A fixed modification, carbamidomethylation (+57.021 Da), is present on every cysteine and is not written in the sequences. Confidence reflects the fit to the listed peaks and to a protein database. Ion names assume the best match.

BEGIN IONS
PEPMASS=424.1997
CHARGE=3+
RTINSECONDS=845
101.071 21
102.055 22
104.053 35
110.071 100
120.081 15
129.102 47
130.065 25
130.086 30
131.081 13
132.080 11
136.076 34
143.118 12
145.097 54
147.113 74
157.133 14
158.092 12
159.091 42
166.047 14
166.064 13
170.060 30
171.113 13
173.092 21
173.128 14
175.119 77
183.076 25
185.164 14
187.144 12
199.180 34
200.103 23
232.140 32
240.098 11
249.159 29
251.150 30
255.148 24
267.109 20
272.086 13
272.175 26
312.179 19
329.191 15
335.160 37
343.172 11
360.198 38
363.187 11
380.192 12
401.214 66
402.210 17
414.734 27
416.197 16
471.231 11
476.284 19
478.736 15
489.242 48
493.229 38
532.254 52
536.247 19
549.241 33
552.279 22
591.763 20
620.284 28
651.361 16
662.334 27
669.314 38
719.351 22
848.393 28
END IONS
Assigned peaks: y1 (175.119), y3 (401.214), y4 (532.254), y5 (669.314), y5++ (335.160), y8++ (478.736), y9++ (536.247), b2 (200.103), y1-NH3 (158.092), y10-NH3++ (591.763), b2-NH3 (183.076), immonium Q (101.071), immonium E (102.055), immonium M (104.053), immonium H (110.071)
Shortlist:
* AQDSSLHMPER, 0.99
Modified residues: none
Molecular formula: C51H83N17O19S
Monoisotopic mass: 1269.5772 Da
Intensity explained: 32%
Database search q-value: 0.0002
Protein: Myb-binding protein 1A (MYBBP1A, Q9BQG0)
Residues: 433-443
Organism: Homo sapiens
Neutral mass: 1269.577 Da
Order not fixed by the main ion series: A1-Q2, S4-L6, P9-E10

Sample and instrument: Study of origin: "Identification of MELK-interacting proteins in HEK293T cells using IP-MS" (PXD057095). Organism: Homo sapiens. Conditions of this sample: strain: HEK293T; material: cell lysate; extract: anti-FLAG immunoprecipitate, 3×FLAG peptide eluate; time: 48 h after transfection. Enzyme used for proteolysis: trypsin. The fragmentation method was HCD, and the measurements were made on Q Exactive HF.